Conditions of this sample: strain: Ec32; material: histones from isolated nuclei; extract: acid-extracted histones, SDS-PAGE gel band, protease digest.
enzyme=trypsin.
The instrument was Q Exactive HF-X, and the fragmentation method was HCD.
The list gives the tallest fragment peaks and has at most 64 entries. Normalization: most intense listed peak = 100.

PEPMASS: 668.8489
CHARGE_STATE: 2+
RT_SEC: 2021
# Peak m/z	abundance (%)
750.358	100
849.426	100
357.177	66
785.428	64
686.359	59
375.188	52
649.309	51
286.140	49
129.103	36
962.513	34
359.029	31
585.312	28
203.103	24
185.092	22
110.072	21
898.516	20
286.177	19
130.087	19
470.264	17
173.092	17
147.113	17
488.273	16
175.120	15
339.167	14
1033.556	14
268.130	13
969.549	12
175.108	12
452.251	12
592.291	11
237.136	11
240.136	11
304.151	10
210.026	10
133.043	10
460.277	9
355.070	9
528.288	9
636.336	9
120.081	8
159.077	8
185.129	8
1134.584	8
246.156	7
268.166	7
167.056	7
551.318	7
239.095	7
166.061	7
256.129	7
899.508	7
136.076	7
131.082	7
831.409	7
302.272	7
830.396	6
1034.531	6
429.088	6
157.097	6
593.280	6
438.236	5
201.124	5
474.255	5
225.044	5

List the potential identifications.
{"TTTAIVTGGM[Oxidation]AAAR": 0.99}

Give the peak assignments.
750.36: y8
849.43: y9
357.18: b4-18
785.43: y9-64
686.36: y8-64
375.19: b4
649.31: y7
286.14: b3-18
962.51: y10
585.31: y7-64
203.10: b2
185.09: b2-18
898.52: y10-64
286.18: internal TAI
470.26: b5-18
173.09: internal TA
488.27: b5
175.12: y1
1033.56: y11
969.55: y11-64
175.11: a2
592.29: y6
304.15: b3
460.28: a5
528.29: y6-64
159.08: internal TG
185.13: internal AI
246.16: y2
268.17: internal TAI-18
131.08: internal TG-28
831.41: y9-18
201.12: internal VT

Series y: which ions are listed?
y1, y2, y6, y7, y8, y9, y10 and y11.

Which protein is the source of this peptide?
Thioredoxin domain-containing protein (Esi_1154_0001, D7FI16), residues 25 to 38.